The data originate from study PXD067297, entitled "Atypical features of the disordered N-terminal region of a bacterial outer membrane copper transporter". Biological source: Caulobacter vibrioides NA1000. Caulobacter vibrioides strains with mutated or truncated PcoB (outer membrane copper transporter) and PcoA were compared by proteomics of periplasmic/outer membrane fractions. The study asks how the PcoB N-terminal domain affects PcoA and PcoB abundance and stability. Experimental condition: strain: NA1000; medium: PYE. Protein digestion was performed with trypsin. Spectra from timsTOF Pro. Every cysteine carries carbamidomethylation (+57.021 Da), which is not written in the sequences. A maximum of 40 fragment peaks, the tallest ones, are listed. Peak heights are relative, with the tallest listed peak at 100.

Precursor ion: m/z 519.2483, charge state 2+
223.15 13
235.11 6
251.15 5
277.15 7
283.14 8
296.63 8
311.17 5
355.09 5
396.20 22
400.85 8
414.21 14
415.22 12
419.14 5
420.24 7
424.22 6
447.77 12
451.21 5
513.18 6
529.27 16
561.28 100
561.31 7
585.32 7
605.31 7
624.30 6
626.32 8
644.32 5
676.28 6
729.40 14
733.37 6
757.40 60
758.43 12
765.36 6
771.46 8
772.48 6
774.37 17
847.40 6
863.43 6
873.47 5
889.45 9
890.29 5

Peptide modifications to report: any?
No, nothing to report.

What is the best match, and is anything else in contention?
HIYFPVMM - 90%

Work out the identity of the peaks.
{"223.15": "a2", "251.15": "b2", "396.20": "b3-H2O", "414.21": "b3", "424.22": "IYF internal", "561.28": "b4", "729.40": "a6", "757.40": "b6"}

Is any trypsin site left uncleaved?
The peptide contains none.

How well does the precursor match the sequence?
Calculation gives m/z 519.2510, hence an error of -5.2 ppm.

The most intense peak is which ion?
m/z 561.28 is b4: the first 4 residues (HIYF), charge 1+.